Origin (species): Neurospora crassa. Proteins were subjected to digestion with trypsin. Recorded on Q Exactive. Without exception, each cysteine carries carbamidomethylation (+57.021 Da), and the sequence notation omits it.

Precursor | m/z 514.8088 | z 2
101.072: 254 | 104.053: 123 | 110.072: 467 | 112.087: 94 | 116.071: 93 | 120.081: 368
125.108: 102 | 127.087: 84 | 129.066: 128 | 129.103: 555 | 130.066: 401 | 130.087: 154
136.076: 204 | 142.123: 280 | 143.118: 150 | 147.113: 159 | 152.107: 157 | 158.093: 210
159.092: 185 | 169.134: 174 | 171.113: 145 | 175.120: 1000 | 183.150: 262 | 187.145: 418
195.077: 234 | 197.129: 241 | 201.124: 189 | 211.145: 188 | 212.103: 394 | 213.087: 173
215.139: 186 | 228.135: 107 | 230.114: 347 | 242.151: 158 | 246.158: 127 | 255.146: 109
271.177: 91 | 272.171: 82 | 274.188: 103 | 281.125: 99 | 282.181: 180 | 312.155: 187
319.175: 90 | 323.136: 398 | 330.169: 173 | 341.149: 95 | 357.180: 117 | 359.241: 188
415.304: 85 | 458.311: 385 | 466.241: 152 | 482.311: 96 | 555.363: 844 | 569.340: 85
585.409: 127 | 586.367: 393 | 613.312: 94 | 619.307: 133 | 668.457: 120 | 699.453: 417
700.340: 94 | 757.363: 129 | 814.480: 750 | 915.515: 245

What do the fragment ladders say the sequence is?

With a charge of 2+, the precursor at m/z 514.8088 amounts to 1027.603 Da as a neutral molecule.

The y-ion series, read from the C-terminus, with a start of 19.018 (water plus a proton):
y1 175.120: +156.102 = R
y2 246.158: +71.038 = A
y3 359.241: +113.083 = L/I
y4 458.311: +99.070 = V
y5 586.367: +128.056 = Q
y6 699.453: +113.086 = L/I
y7 814.480: +115.027 = D
y8 915.515: +101.035 = T
Last y ion to MH+: 113.10 = L/I

We read the b series from the N-terminus, starting from a proton (1.007):
b2 215.139: +214.132 = maybe L/I + T; order not shown
b3 330.169: +115.030 = D

This spectrum was matched to LTDLQVLAR, which has a computed mass of 1027.603 Da. These steps cannot tell L from I.

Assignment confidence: 99%
Marked peaks: 175.120: y1, 814.480: y7, 187.145: a2, 699.453: y6, 586.367: y5, 458.311: y4, 101.072: imm Q, 915.515: y8, 197.129: b2-H2O, 158.093: y1-NH3, 359.241: y3, 312.155: b3-H2O, 215.139: b2, 330.169: b3, 246.158: y2, 357.180: internal-DLQ, 112.087: imm R-NH3, 569.340: y5-NH3